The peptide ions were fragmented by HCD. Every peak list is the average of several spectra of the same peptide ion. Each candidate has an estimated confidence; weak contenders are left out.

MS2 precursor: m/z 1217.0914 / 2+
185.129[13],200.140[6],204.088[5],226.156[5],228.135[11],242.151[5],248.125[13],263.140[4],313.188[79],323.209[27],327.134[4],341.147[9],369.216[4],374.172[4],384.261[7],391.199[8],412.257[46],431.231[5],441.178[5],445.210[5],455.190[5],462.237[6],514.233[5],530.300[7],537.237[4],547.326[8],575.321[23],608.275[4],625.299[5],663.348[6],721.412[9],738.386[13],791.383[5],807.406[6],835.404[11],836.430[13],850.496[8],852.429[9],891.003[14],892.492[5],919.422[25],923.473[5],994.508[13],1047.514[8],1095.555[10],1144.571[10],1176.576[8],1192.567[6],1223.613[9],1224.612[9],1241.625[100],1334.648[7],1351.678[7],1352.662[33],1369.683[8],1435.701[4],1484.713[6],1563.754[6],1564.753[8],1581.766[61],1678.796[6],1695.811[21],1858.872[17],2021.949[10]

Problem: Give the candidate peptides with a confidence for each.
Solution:
1) AIQVYYNPDQPPKPGMIDSATQ [high, 99%]

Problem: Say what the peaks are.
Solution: b2 185.129, QV-CO internal 200.140, PK internal 226.156, QV internal 228.135, IQ internal 242.151, y2 248.125, VY internal 263.140, b3 313.188, PPK internal 323.209, YY internal 327.134, PDQ internal 341.147, a4 384.261, QVY internal 391.199, b4 412.257, YYN internal 441.178, NPDQ internal 455.190, PGMID internal 514.233, a5 547.326, b5 575.321, PDQPPK internal 663.348, b6 738.386, y15++ 791.383, b7-NH3 835.404, b7 852.429, y9 919.422, y10 1047.514, y11 1144.571, b10 1192.567, y12-H2O 1223.613, y12-H2O isotope 1224.612, y12 1241.625, y13-H2O 1351.678, y13-NH3 1352.662, y13 1369.683, y14 1484.713, y15-H2O 1563.754, y15-H2O isotope 1564.753, y15 1581.766, y16 1695.811, y17 1858.872, y18 2021.949

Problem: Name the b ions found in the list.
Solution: b2, b3, b4, b5, b6, b7 and b10.